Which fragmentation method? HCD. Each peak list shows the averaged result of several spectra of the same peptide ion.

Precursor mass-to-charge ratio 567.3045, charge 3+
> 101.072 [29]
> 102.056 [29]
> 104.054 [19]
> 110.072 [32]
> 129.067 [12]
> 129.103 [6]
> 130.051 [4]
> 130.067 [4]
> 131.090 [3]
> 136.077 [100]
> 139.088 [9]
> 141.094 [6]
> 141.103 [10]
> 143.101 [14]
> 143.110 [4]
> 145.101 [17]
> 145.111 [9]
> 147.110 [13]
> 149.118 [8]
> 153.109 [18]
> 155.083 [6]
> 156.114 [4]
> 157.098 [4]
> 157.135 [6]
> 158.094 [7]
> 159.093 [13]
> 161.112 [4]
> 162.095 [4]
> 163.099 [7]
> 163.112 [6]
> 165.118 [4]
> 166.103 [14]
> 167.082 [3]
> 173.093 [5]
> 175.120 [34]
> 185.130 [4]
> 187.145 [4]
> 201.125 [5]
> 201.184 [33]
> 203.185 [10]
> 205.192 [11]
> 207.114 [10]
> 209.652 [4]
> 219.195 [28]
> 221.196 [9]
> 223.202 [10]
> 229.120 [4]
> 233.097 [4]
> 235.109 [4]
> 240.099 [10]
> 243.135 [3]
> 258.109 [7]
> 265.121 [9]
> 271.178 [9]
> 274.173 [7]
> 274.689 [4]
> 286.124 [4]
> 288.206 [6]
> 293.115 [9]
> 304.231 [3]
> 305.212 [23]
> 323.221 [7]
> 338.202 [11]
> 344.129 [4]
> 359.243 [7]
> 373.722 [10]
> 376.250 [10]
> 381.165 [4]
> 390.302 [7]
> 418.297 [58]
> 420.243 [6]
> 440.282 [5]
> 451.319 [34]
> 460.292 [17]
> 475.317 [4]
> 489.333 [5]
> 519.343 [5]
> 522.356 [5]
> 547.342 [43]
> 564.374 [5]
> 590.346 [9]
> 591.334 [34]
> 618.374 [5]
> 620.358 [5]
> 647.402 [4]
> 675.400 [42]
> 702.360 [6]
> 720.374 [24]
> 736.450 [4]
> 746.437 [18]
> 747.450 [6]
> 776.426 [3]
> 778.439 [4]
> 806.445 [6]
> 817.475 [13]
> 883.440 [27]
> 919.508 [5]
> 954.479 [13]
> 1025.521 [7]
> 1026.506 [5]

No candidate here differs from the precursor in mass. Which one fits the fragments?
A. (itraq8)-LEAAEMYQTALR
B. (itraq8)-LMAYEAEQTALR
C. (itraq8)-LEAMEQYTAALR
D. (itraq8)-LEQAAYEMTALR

The answer is (itraq8)-LEQAAYEMTALR, option D.

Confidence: 0.99
Fragment assignments: 101.072 (imm Q), 102.056 (imm E), 104.054 (imm M), 136.077 (imm Y), 145.101 (int. TA-CO), 155.083 (int. TA-H2O), 157.135 (int. AL-CO), 158.094 (y1-NH3), 173.093 (int. TA), 175.120 (y1), 185.130 (int. AL), 207.114 (int. AY-CO), 233.097 (int. MT), 235.109 (int. AY), 240.099 (int. EQ-H2O), 258.109 (int. EQ), 265.121 (int. YE-CO), 271.178 (y2-NH3), 288.206 (y2), 293.115 (int. YE), 305.212 (whole tag), 359.243 (y3), 390.302 (a1), 418.297 (b1), 460.292 (y4), 519.343 (a2), 547.342 (b2), 591.334 (y5), 647.402 (a3), 675.400 (b3), 702.360 (y6-H2O), 720.374 (y6), 746.437 (b4), 747.450 (b4 M+1), 817.475 (b5), 883.440 (y7), 954.479 (y8), 1025.521 (y9)